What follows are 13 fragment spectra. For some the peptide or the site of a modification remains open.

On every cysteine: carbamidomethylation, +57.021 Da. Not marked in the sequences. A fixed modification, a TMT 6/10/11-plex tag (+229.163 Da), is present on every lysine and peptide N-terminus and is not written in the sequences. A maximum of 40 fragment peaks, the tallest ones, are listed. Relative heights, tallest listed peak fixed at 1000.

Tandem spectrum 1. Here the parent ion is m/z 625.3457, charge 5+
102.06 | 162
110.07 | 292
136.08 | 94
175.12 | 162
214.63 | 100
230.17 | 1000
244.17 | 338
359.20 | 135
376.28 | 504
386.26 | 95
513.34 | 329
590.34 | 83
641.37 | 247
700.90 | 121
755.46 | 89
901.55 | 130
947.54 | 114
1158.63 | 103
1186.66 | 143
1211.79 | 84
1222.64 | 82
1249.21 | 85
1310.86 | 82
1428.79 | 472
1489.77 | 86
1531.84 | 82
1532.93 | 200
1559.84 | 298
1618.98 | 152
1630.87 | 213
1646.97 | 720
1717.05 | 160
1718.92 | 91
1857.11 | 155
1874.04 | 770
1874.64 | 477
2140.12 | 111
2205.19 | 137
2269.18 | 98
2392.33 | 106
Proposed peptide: AKECM(ox)AGTSGSEEVKVLEHK, high
Modifications: oxidation on M5
Molecular formula: C122[13C]16H232N30[15N]4O42S2
Matched intensity: 35%
Bond coverage: 8 of 19
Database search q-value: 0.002
Taxon: Homo sapiens
Interpreted peaks: Imm-E = 102.06; Imm-H = 110.07; tag ion = 230.17; y1 = 376.28; y2 = 513.34; y4 = 755.46; b4 = 947.54; b7-CH4SO = 1158.63; y6 = 1211.79; b7 = 1222.64; y7 = 1310.86; b15-CH4SO = 2205.19; b15 = 2269.18

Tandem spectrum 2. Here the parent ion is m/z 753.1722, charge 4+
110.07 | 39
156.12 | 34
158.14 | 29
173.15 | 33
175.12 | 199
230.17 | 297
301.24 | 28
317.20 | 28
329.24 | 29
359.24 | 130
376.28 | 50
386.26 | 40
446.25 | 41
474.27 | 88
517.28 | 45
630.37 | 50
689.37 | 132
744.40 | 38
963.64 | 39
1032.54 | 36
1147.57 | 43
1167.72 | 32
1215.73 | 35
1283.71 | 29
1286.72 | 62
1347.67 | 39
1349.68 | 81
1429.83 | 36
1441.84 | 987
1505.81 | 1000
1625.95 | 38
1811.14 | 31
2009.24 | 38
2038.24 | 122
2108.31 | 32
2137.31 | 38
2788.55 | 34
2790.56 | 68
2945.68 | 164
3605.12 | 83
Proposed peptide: VAASNIVQMKDDHDKM(ox)FK, very low / VAASNIVQM(ox)KDDHDKMFK, very low
Same sequence; the site is what is uncertain.
Interpreted peaks, taking the likeliest candidate: Imm-H = 110.07; tag ion = 230.17; a1 = 301.24; b1 = 329.24; y1 = 376.28; y7-NH3²⁺ = 689.37; y4-CH4SO = 963.64; y6-CH4SO = 1215.73

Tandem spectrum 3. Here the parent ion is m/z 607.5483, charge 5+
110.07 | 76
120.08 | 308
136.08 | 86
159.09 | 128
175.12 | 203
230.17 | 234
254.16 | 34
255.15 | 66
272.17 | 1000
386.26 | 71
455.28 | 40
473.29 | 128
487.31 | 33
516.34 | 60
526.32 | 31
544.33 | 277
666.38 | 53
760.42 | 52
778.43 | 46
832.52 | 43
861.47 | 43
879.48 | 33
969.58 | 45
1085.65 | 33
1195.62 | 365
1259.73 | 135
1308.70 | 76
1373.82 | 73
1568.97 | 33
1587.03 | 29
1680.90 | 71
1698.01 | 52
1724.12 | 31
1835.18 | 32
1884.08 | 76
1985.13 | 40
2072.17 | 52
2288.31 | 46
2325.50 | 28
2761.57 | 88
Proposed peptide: GVSAFSTWEKELHKIVFDPR, high
Modifications: only the fixed ones
Molecular formula: C133[13C]12H224N31[15N]3O36
Matched intensity: 69%
Bond coverage: 9 of 19
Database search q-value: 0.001
Interpreted peaks: Imm-H = 110.07; Imm-F = 120.08; Imm-W = 159.09; y1 = 175.12; tag ion = 230.17; y2-H2O = 254.16; y2-NH3 = 255.15; y2 = 272.17; b2 = 386.26; b3-H2O = 455.28; b3 = 473.29; int EK = 487.31; a4 = 516.34; b4-H2O = 526.32; b4 = 544.33; b6-H2O = 760.42; b6 = 778.43; b7-H2O = 861.47; b7 = 879.48; b11 = 1680.90; b14 = 2288.31

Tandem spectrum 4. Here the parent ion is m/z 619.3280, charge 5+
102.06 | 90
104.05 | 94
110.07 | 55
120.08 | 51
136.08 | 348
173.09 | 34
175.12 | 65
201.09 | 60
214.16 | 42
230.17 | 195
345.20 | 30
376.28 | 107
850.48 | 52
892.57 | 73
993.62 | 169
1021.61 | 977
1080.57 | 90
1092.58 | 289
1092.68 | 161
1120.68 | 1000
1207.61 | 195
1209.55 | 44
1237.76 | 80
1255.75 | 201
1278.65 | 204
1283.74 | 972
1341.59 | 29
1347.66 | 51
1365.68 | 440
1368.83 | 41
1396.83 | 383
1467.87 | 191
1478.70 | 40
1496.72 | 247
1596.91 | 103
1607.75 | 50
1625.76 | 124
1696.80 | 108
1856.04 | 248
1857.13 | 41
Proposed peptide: TKGFEVYLAEMSADNQTCGKR, very high
Modifications: only the fixed ones
Molecular formula: C125[13C]12H221N32[15N]3O41S2
Matched intensity: 90%
Bond coverage: 13 of 20
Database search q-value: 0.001
Taxon: Homo sapiens
Interpreted peaks: Imm-E = 102.06; Imm-M = 104.05; Imm-F = 120.08; Imm-Y = 136.08; int AE-CO = 173.09; y1 = 175.12; int AE = 201.09; tag ion = 230.17; y5 = 850.48; b4 = 892.57; a5 = 993.62; b5 = 1021.61; y7 = 1092.58; a6 = 1092.68; b6 = 1120.68; y8 = 1207.61; a7 = 1255.75; y9 = 1278.65; b7 = 1283.74; y10-H2O = 1347.66; y10 = 1365.68; a8 = 1368.83; b8 = 1396.83; b9 = 1467.87; y11-H2O = 1478.70; y11 = 1496.72; b10 = 1596.91; y12-H2O = 1607.75; y12 = 1625.76; y13 = 1696.80

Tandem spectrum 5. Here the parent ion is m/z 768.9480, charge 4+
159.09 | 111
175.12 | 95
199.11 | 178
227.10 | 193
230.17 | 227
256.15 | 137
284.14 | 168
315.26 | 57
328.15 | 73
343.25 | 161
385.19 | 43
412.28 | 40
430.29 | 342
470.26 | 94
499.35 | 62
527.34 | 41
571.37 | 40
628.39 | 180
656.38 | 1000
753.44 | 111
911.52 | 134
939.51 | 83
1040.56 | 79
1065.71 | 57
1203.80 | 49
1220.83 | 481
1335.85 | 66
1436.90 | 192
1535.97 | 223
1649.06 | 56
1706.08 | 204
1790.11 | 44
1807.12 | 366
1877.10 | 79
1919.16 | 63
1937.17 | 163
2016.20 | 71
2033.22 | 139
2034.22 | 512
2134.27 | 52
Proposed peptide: LSPEPWTPETGLVTDAFKLKR, very high
Modifications: only the fixed ones
Molecular formula: C134[13C]12H233N30[15N]3O38
Matched intensity: 84%
Bond coverage: 15 of 20
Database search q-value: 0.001
Interpreted peaks: Imm-W = 159.09; y1 = 175.12; int TP = 199.11; int PE = 227.10; tag ion = 230.17; int PW-CO = 256.15; int PW = 284.14; a1 = 315.26; int TPE = 328.15; b1 = 343.25; int PWT = 385.19; b2-H2O = 412.28; b2 = 430.29; a3 = 499.35; b3 = 527.34; a4 = 628.39; b4 = 656.38; b5 = 753.44; a6 = 911.52; b6 = 939.51; b7 = 1040.56; y6-NH3 = 1203.80; y6 = 1220.83; y7 = 1335.85; y8 = 1436.90; y9 = 1535.97; y10 = 1649.06; y11 = 1706.08; y12-NH3 = 1790.11; y12 = 1807.12; y14-NH3 = 2016.20; y14 = 2033.22; y15 = 2134.27

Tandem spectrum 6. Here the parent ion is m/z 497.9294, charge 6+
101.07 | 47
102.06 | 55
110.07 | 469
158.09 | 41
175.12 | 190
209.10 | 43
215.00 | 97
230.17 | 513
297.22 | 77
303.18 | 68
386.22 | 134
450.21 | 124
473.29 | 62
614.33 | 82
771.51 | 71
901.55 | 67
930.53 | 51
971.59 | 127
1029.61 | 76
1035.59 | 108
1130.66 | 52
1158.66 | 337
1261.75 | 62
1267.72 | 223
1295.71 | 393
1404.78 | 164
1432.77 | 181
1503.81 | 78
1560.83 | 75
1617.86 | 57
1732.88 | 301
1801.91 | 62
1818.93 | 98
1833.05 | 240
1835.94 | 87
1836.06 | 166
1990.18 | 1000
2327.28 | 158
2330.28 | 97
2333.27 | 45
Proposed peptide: AKNEQEHHAGGDSQKDIM(ox)QR, very high
Modifications: oxidation on M18
Molecular formula: C115[13C]12H207N36[15N]3O41S
Matched intensity: 65%
Bond coverage: 13 of 19
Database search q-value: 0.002
Taxon: Homo sapiens
Interpreted peaks: Imm-Q = 101.07; Imm-E = 102.06; Imm-H = 110.07; y1-NH3 = 158.09; y1 = 175.12; int HA = 209.10; tag ion = 230.17; y2 = 303.18; y3-CH4SO = 386.22; y3 = 450.21; int KD = 473.29; y5-CH4SO = 614.33; b4 = 901.55; y6-CH4SO = 971.59; b5 = 1029.61; y6 = 1035.59; a6 = 1130.66; b6 = 1158.66; a7 = 1267.72; b7 = 1295.71; a8 = 1404.78; b8 = 1432.77; b9 = 1503.81; b10 = 1560.83; b11 = 1617.86; b12 = 1732.88; b13-H2O = 1801.91

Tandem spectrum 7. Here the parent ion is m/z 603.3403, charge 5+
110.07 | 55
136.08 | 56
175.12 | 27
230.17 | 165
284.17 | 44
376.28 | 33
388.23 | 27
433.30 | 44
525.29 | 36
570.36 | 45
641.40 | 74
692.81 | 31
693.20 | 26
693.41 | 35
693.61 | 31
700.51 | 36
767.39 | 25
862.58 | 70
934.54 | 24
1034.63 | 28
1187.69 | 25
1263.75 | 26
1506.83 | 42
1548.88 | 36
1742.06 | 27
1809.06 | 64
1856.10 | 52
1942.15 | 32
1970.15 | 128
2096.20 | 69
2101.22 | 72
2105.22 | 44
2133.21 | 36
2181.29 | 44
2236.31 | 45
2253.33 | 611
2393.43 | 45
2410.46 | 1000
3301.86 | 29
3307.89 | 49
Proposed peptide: LKPWGQSKENNYLNQHVNR, high
Modifications: only the fixed ones
Molecular formula: C126[13C]12H217N36[15N]3O36
Matched intensity: 22%
Bond coverage: 9 of 18
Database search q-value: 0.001
Taxon: Homo sapiens
Interpreted peaks: Imm-H = 110.07; Imm-Y = 136.08; y1 = 175.12; tag ion = 230.17; y3 = 388.23; y4 = 525.29; b2 = 700.51; y6 = 767.39; b9 = 1742.06; b10 = 1856.10; a11 = 1942.15; b11 = 1970.15; a12 = 2105.22; b12 = 2133.21

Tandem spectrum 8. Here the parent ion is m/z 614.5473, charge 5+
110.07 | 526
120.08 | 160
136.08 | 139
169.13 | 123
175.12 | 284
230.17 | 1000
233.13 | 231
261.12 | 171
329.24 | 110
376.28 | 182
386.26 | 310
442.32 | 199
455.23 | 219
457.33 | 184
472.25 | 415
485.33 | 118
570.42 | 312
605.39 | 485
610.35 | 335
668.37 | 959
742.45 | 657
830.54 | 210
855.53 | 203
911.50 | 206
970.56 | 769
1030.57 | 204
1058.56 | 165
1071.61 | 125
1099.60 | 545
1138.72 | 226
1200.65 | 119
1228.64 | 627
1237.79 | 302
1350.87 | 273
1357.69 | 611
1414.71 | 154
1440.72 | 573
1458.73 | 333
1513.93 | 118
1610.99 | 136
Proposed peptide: VIYHLDEEETPYLVKIPVPAER, very high
Modifications: only the fixed ones
Molecular formula: C137[13C]8H228N30[15N]2O40
Matched intensity: 85%
Bond coverage: 17 of 21
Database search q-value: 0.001
Taxon: Homo sapiens
Interpreted peaks: Imm-H = 110.07; Imm-Y = 136.08; y1 = 175.12; tag ion = 230.17; int PY-CO = 233.13; int PY = 261.12; b1 = 329.24; b2 = 442.32; y4-NH3 = 455.23; int VK = 457.33; y4 = 472.25; int LVK = 570.42; b3 = 605.39; y6 = 668.37; b4 = 742.45; int PYLVK = 830.54; b5 = 855.53; b6 = 970.56; a7 = 1071.61; b7 = 1099.60; y8 = 1138.72; a8 = 1200.65; b8 = 1228.64; y9 = 1237.79; y10 = 1350.87; b9 = 1357.69; b10-H2O = 1440.72; b10 = 1458.73; y11 = 1513.93; y12 = 1610.99

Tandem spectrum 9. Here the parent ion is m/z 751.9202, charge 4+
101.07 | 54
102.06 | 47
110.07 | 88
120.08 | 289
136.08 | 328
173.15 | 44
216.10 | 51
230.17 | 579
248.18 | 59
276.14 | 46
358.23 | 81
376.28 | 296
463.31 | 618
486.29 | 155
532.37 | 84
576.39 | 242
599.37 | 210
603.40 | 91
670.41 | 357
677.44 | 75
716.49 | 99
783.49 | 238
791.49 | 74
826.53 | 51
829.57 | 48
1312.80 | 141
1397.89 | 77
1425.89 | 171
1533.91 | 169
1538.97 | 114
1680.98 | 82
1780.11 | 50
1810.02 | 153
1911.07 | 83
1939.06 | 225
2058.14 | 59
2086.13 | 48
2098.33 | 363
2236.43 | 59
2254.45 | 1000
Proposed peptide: QQLALYTEKFEEFQNTLSK, very high
Modifications: only the fixed ones
Molecular formula: C129[13C]12H221N28[15N]3O40
Matched intensity: 64%
Bond coverage: 15 of 18
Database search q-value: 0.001
Taxon: Homo sapiens
Interpreted peaks: Imm-Q = 101.07; Imm-E = 102.06; Imm-F = 120.08; Imm-Y = 136.08; int NT = 216.10; tag ion = 230.17; int FQ = 276.14; b1 = 358.23; y1 = 376.28; y2 = 463.31; b2 = 486.29; y3 = 576.39; b3 = 599.37; b4 = 670.41; y4 = 677.44; b5 = 783.49; y5 = 791.49; b9 = 1533.91; b10 = 1680.98; b11 = 1810.02; a12 = 1911.07; b12 = 1939.06; a13 = 2058.14; b13 = 2086.13

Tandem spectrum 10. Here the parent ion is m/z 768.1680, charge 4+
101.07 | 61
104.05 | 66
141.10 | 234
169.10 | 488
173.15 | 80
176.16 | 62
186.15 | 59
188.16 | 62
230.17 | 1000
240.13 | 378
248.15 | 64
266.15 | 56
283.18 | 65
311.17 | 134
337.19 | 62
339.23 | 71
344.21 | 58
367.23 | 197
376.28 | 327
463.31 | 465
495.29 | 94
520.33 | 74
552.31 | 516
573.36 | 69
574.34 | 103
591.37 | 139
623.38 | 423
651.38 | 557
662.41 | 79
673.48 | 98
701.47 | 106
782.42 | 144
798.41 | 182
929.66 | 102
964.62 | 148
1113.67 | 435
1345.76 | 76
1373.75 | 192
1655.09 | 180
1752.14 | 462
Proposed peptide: NKPLSDMELNSSSEDSKGSK, high
Modifications: only the fixed ones
Molecular formula: C118[13C]16H225N29[15N]4O45S
Matched intensity: 37%
Bond coverage: 8 of 19
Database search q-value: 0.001
Taxon: Homo sapiens
Interpreted peaks: Imm-M = 104.05; tag ion = 230.17; b1 = 344.21; y1 = 376.28; y2 = 463.31; y3 = 520.33; a2 = 673.48; b2 = 701.47; y5 = 964.62; b6 = 1113.67; a8 = 1345.76; b8 = 1373.75

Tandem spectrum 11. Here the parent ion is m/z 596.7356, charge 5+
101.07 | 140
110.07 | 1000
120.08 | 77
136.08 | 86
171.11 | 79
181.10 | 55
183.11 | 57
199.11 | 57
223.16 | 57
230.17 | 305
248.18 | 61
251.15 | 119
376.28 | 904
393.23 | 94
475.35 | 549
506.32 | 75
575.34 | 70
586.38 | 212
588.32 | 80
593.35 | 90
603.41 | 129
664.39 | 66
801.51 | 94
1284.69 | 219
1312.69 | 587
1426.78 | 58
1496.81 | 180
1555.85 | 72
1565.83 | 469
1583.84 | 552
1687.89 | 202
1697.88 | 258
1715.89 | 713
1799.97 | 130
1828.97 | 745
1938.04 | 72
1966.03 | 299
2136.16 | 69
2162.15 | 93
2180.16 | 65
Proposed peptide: YLSAPEREHLASMIHLTPTQVK, very high
Modifications: only the fixed ones
Molecular formula: C128[13C]8H221N33[15N]2O37S
Matched intensity: 70%
Bond coverage: 12 of 21
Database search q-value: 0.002
Interpreted peaks: Imm-Q = 101.07; Imm-H = 110.07; Imm-Y = 136.08; int TP-CO = 171.11; int TP-H2O = 181.10; int TP = 199.11; int HL-CO = 223.16; tag ion = 230.17; int HL = 251.15; y1 = 376.28; b1 = 393.23; y2 = 475.35; b2 = 506.32; b3-H2O = 575.34; y3-NH3 = 586.38; b8²⁺ = 588.32; b3 = 593.35; y3 = 603.41; b4 = 664.39; y5 = 801.51; a9 = 1284.69; b9 = 1312.69; b11 = 1496.81; a12 = 1555.85; b12-H2O = 1565.83; b12 = 1583.84; b17-NH3 = 2162.15

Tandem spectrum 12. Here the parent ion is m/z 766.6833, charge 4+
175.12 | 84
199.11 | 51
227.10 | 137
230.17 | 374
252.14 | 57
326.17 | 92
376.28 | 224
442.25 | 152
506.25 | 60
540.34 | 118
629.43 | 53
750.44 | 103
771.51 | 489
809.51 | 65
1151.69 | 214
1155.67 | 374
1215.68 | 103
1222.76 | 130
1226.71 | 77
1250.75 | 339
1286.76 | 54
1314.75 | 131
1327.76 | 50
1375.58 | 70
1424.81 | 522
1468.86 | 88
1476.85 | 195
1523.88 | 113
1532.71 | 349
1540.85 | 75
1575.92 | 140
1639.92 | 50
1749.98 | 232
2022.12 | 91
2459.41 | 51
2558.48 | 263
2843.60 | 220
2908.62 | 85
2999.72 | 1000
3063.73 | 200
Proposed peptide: M(ox)EPPASKVPEVPTAPATDAAPKR, very high
Modifications: oxidation on M1
Molecular formula: C127[13C]12H230N31[15N]3O40S
Matched intensity: 62%
Bond coverage: 11 of 22
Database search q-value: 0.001
Taxon: Homo sapiens
Interpreted peaks: y1 = 175.12; tag ion = 230.17; int VPE = 326.17; b2-CH4SO = 442.25; b2 = 506.25; y3 = 629.43; y5 = 771.51; int PPASKV = 809.51; b7-CH4SO = 1151.69; y9 = 1155.67; b7 = 1215.68; y10 = 1226.71; b8-CH4SO = 1250.75; a8 = 1286.76; b8 = 1314.75; y11 = 1327.76; y12 = 1424.81; b10-CH4SO = 1476.85; y13 = 1523.88; b10 = 1540.85; b11-CH4SO = 1575.92; b11 = 1639.92; y15 = 1749.98; y21 = 2558.48; precursor = 3063.73

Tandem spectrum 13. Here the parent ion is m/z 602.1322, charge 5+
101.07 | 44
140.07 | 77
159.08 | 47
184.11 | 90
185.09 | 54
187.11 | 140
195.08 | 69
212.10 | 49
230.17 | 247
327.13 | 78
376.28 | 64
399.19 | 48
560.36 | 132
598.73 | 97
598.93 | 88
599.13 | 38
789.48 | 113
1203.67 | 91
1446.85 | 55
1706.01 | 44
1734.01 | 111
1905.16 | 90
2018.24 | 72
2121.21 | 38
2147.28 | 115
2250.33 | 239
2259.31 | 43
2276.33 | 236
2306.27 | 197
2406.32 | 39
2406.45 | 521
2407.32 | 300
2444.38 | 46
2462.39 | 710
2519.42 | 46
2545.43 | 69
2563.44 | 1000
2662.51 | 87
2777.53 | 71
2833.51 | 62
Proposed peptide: no confident match

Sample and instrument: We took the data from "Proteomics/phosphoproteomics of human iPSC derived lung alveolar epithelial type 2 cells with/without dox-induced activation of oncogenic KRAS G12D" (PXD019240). The sample was prepared from Homo sapiens. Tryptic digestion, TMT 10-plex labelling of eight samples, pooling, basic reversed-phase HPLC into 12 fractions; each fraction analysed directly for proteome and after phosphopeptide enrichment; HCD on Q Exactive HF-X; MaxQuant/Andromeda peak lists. Enzyme used for proteolysis: trypsin. Instrument of acquisition: Q Exactive HF-X. Note that fragments of known charge are reported as if singly charged.